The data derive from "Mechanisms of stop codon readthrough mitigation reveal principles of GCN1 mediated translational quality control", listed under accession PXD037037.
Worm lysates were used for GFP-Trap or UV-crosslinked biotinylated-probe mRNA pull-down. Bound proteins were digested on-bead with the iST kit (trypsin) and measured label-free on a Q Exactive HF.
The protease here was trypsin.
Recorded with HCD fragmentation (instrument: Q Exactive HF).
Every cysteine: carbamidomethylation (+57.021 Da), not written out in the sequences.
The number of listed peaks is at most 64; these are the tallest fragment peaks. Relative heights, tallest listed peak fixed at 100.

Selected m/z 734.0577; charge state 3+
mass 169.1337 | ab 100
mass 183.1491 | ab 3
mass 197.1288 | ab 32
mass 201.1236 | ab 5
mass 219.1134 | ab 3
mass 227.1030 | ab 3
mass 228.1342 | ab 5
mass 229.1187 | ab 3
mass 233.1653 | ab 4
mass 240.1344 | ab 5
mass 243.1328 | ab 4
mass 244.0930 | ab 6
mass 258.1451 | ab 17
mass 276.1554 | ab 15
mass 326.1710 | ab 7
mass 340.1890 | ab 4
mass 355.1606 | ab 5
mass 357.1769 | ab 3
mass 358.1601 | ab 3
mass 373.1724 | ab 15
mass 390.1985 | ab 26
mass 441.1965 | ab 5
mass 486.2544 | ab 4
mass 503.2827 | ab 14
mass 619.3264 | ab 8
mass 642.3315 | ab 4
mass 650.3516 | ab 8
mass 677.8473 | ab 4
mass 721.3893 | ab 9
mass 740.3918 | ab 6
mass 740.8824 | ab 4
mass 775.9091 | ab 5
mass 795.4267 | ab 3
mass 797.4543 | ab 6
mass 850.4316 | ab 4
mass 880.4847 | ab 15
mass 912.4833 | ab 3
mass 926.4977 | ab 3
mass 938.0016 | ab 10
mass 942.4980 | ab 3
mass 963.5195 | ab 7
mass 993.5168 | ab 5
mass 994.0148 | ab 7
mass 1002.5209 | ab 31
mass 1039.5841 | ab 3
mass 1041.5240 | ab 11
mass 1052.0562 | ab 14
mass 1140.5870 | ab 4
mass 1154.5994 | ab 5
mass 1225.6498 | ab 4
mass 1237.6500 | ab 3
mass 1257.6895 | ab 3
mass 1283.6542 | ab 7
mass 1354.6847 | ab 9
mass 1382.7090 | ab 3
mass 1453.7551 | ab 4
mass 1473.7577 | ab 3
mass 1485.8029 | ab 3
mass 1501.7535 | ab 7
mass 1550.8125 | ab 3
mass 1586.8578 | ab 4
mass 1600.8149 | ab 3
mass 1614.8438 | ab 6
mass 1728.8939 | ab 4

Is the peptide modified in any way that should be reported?
None.

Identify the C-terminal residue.
Lysine [K].

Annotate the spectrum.
- a_2, 169.1337
- b_2, 197.1288
- internal VE-CO, 201.1236
- internal AF, 219.1134
- internal LN, 228.1342
- internal VE, 229.1187
- internal IE, 243.1328
- internal NE, 244.0930
- y_2-H2O, 258.1451
- y_2, 276.1554
- b_3, 326.1710
- internal LNE, 357.1769
- internal IED, 358.1601
- y_3-NH3, 373.1724
- y_3, 390.1985
- b_4, 441.1965
- y_4-NH3, 486.2544
- y_4, 503.2827
- b_11²⁺, 619.3264
- y_5, 650.3516
- y_6, 721.3893
- b_13²⁺, 740.3918
- b_14²⁺, 775.9091
- y_13²⁺, 795.4267
- y_7, 850.4316
- b_8, 880.4847
- y_16²⁺, 938.0016
- y_8, 963.5195
- y_17-H2O²⁺, 993.5168
- y_17-NH3²⁺, 994.0148
- y_17²⁺, 1002.5209
- y_18²⁺, 1052.0562
- b_11, 1237.6500
- b_14, 1550.8125

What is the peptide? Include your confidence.
PVEDGILRIEDLEAFLNEK - confident, 99%

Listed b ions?
b2, b3, b4, b8, b11, b13 and b14.